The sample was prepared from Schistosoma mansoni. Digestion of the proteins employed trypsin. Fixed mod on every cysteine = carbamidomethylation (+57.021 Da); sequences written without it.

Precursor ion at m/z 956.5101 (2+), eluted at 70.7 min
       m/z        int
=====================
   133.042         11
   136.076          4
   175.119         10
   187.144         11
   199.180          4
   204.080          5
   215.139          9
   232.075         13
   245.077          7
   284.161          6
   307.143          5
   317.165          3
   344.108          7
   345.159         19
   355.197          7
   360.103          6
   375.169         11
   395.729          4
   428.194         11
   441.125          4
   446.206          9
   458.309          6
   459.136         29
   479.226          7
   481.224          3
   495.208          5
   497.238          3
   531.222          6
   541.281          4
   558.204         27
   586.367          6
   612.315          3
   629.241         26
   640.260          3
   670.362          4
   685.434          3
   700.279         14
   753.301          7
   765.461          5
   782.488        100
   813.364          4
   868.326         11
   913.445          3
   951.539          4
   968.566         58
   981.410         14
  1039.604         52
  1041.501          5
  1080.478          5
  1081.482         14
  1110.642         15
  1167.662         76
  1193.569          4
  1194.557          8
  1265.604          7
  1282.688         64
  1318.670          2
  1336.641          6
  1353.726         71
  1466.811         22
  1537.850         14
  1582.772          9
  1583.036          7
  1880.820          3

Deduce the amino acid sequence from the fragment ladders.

In neutral form, the 2+ precursor at m/z 956.5101 has a mass of 1911.006 Da.

y series | from C-terminus | start H2O + H+ (19.018):
y1 175.119: +156.101 = R
y 458.309: +283.190 = residues not identified by this step
y 586.367: +128.058 = Q
y 685.434: +99.067 = V
y 782.488: +97.054 = P
y 968.566: +186.078 = W
y 1039.604: +71.038 = A
y 1110.642: +71.038 = A
y 1167.662: +57.020 = G
y 1282.688: +115.026 = D
y 1353.726: +71.038 = A
y 1466.811: +113.085 = L/I
y 1537.850: +71.039 = A
From: last y ion; to: whole peptide (MH+); difference: 374.16 = residues not identified by this step

b series, read from the N-terminus, starting from a proton (1.007):
b2 215.139: +214.132 = tentatively L/I + T, order unknown
b3 375.169: +160.030 = C(+57.02)
b4 446.206: +71.037 = A

From these steps alone: <gap 214.132>CALADGAAWPVQ<gap 283.190>R. Mass does not tell L from I, so L stands for either.

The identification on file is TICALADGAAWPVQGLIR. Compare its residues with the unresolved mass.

Gap 214.132 -> TI (214.132)
Gap 283.190 -> GLI (283.190)
Total: 1911.004 Da calculated, 1911.006 Da from the precursor.

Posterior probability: 0.99
Peak annotations:
m/z 133.042: imm(C(cam))
m/z 175.119: y1
m/z 187.144: a2
m/z 204.080: int. CA-CO
m/z 215.139: b2
m/z 232.075: int. CA
m/z 345.159: int. ICA
m/z 375.169: b3
m/z 428.194: b4-H2O
m/z 446.206: b4
m/z 458.309: y4
m/z 541.281: b5-H2O
m/z 586.367: y5
m/z 612.315: b6-H2O
m/z 685.434: y6
m/z 765.461: y7-NH3
m/z 782.488: y7
m/z 951.539: y8-NH3
m/z 968.566: y8
m/z 1039.604: y9
m/z 1110.642: y10
m/z 1167.662: y11
m/z 1282.688: y12
m/z 1353.726: y13
m/z 1466.811: y14
m/z 1537.850: y15